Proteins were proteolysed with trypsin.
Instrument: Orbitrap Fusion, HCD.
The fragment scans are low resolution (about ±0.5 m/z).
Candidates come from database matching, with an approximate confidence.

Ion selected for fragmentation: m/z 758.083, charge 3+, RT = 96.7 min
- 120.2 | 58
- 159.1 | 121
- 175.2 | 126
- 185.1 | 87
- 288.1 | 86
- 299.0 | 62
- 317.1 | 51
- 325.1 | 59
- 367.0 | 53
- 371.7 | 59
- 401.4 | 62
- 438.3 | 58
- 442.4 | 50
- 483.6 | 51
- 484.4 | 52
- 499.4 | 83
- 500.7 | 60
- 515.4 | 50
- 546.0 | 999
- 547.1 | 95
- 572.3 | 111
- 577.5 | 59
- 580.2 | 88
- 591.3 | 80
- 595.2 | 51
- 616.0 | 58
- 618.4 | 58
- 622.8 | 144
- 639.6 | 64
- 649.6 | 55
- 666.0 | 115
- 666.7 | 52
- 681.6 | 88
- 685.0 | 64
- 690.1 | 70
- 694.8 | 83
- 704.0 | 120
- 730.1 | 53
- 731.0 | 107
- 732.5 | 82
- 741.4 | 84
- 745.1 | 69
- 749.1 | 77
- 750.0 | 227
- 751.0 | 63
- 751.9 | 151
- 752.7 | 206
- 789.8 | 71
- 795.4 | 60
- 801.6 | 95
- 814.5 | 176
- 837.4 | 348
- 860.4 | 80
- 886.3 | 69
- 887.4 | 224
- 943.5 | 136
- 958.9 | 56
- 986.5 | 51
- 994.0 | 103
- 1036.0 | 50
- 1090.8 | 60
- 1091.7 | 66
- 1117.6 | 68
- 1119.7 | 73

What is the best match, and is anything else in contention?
{"TGASALVAVLLADPGFRTDLER": "99%"}

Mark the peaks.
120.2 [Imm-F]; 159.1 [b2]; 175.2 [y1]; 317.1 [b4]; 515.4 [y4-NH3]; 546.0 [y9^2]; 572.3 [a7]; 751.9 [y13^2]; 801.6 [y14^2]; 837.4 [y15^2]; 943.5 [y17^2]; 1090.8 [y9]